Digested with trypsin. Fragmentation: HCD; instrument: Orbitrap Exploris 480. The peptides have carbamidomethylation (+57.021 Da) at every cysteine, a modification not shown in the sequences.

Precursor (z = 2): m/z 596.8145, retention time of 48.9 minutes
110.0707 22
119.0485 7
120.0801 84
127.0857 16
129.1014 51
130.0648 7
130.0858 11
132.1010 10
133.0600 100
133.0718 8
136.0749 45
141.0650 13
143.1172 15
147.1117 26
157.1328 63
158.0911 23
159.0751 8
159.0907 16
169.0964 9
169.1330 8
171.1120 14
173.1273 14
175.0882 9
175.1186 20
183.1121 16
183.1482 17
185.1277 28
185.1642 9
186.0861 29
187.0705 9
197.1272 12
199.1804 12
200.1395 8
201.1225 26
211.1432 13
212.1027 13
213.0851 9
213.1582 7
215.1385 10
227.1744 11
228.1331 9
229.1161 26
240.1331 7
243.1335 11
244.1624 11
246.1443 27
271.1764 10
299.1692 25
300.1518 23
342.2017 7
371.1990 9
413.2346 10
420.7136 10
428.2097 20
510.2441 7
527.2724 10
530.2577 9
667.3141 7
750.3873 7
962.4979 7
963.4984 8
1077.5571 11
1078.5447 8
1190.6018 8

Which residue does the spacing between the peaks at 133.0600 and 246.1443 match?
With a residue mass of 113.0841, leucine or isoleucine (L/I) matches the gap of 113.0843.

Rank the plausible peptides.
NALEVFTTALN, 0.99

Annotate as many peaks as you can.
Imm-F: 120.0801
y1: 133.0600
a2: 158.0911
b2: 186.0861
y2-H2O: 228.1331
y2-NH3: 229.1161
y2: 246.1443
a3: 271.1764
b3: 299.1692
y3-NH3: 300.1518
internal LEV: 342.2017
internal ALEV: 413.2346
b4: 428.2097
b5: 527.2724